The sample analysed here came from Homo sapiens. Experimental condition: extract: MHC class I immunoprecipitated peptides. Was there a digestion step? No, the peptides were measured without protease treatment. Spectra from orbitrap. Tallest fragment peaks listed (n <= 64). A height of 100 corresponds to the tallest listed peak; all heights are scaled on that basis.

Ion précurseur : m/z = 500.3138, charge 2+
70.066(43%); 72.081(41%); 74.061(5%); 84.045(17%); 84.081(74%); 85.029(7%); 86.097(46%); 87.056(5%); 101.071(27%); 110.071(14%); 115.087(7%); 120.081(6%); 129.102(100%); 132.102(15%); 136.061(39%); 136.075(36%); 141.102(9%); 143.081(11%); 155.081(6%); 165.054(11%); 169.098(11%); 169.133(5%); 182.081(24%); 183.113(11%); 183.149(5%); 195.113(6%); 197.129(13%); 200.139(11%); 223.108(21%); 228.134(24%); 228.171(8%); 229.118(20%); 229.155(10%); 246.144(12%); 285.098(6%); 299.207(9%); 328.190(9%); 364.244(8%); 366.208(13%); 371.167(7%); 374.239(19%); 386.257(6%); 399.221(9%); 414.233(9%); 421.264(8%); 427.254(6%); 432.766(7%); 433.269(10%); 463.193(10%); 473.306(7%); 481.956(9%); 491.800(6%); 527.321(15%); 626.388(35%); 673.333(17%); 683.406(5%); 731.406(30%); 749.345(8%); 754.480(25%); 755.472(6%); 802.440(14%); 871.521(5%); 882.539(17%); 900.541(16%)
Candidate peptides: {"KAVDIVKQV": "firm"}
Mods: none | Chemical formula: C45H82N12O13 | Calculated mass: 998.6124 Da | Backbone bonds with an ion: 8 of 8 | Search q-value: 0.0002 | Stretches of unproven order: none
Fragment matches:
70.066(43%) <n/a>; 72.081(41%) <imm V>; 74.061(5%) <n/a>; 84.045(17%) <imm Q-NH3>; 84.081(74%) <imm K-NH3>; 85.029(7%) <n/a>; 86.097(46%) <imm L/I>; 87.056(5%) <n/a>; 101.071(27%) <imm Q>; 110.071(14%) <n/a>; 115.087(7%) <n/a>; 120.081(6%) <n/a>; 129.102(100%) <n/a>; 132.102(15%) <n/a>; 136.061(39%) <n/a>; 136.075(36%) <n/a>; 141.102(9%) <n/a>; 143.081(11%) <n/a>; 155.081(6%) <n/a>; 165.054(11%) <n/a>; 169.098(11%) <n/a>; 169.133(5%) <n/a>; 182.081(24%) <n/a>; 183.113(11%) <b(2)-NH3>; 183.149(5%) <n/a>; 195.113(6%) <n/a>; 197.129(13%) <n/a>; 200.139(11%) <b(2)>; 223.108(21%) <n/a>; 228.134(24%) <y(2)-H2O>; 228.171(8%) <n/a>; 229.118(20%) <y(2)-NH3>; 229.155(10%) <n/a>; 246.144(12%) <y(2)>; 285.098(6%) <n/a>; 299.207(9%) <b(3)>; 328.190(9%) <n/a>; 364.244(8%) <n/a>; 366.208(13%) <n/a>; 371.167(7%) <n/a>; 374.239(19%) <y(3)>; 386.257(6%) <n/a>; 399.221(9%) <int(AVDI)>; 414.233(9%) <b(4)>; 421.264(8%) <n/a>; 427.254(6%) <int(VDIV)>; 432.766(7%) <b(8)-H2O++>; 433.269(10%) <n/a>; 463.193(10%) <n/a>; 473.306(7%) <y(4)>; 481.956(9%) <n/a>; 491.800(6%) <parent-NH3++>; 527.321(15%) <b(5)>; 626.388(35%) <b(6)>; 673.333(17%) <n/a>; 683.406(5%) <y(6)-H2O>; 731.406(30%) <n/a>; 749.345(8%) <n/a>; 754.480(25%) <b(7)>; 755.472(6%) <n/a>; 802.440(14%) <n/a>; 871.521(5%) <y(8)>; 882.539(17%) <b(8)>; 900.541(16%) <n/a>